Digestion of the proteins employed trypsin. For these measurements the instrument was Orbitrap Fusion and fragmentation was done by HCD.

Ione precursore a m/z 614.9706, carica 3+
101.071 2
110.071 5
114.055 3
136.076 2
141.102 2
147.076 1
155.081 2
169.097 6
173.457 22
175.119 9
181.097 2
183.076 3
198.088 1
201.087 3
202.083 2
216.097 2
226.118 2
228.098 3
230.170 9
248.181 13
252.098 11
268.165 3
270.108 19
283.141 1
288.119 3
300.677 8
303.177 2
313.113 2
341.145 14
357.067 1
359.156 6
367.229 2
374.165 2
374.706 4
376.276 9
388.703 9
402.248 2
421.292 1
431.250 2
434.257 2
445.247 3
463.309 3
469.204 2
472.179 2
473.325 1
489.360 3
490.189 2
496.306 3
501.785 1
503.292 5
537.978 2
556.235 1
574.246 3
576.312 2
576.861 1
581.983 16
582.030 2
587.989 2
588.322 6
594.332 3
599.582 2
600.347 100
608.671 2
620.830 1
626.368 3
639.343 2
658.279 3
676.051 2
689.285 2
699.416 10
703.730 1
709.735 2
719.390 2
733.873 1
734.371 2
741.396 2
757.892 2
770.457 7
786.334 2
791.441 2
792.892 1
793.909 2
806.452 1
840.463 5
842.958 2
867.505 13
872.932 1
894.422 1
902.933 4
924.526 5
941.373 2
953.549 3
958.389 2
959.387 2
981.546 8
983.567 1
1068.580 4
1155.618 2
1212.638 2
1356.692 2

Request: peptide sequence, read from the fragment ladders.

The precursor's neutral mass is 1841.890 Da, given m/z 614.9706 and charge 3+.

Starting from water plus a proton (19.018), the y series reads from the C-terminus:
y1 175.119: +156.101 = R
y2 303.177: +128.058 = Q
y3 402.248: +99.071 = V
y4 503.292: +101.044 = T
y5 600.347: +97.055 = P
y6 699.416: +99.069 = V
y7 770.457: +71.041 = A
y8 867.505: +97.048 = P
y9 924.526: +57.021 = G
y10 981.546: +57.020 = G
y11 1068.580: +87.034 = S
y12 1155.618: +87.038 = S
y13 1212.638: +57.020 = G
y15 1356.692: +144.054 = a mass that would fit G + S
Difference between MH+ and the last y ion: 486.21 = a gap of unknown composition

Start at 1.007 (a proton) and follow the b series from the N-terminus:
b1 114.055: +113.048 = A with the terminal +42.01
b2 201.087: +87.032 = S
b3 288.119: +87.032 = S
b4 359.156: +71.037 = A
b6 574.246: +215.090 = a mass that would fit N + T, or Q + S

The complement of y 1356.692 lies 128.06 from b 359.156: Q
The complement of y 1356.692 lies 87.03 from b 574.246: S
The complement of y 1212.638 lies 57.02 from b 574.246: G

The assignment is [Acetyl]-ASSAQSGGSSGGPAVPTVQR, and calculation gives its mass as 1841.887 Da.

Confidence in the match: 0.99
Peak annotations: 175.119 [y1]; 303.177 [y2]; 402.248 [y3]; 503.292 [y4]; 600.347 [y5]; 300.677 [y5++]; 699.416 [y6]; 770.457 [y7]; 867.505 [y8]; 434.257 [y8++]; 924.526 [y9]; 981.546 [y10]; 1068.580 [y11]; 1155.618 [y12]; 1212.638 [y13]; 1356.692 [y15]; 114.055 [b1]; 201.087 [b2]; 288.119 [b3]; 359.156 [b4]; 574.246 [b6]; 733.873 [y16-H2O++]; 734.371 [y16-NH3++]; 183.076 [b2-H2O]; 270.108 [b3-H2O]; 341.145 [b4-H2O]; 469.204 [b5-H2O]; 556.235 [b6-H2O]; 958.389 [b12-H2O]; 141.102 [int(PA-CO)]; 155.081 [int(GP)]; 169.097 [int(PA)]; 198.088 [int(QS-H2O)]; 202.083 [int(SGG)]; 216.097 [int(QS)]; 226.118 [int(GPA)]; 268.165 [int(PAV)]; 283.141 [int(GGPA)]; 374.165 [int(SSAQ)]; 101.071 [Imm-Q]; 959.387 [b12-H2O isotope]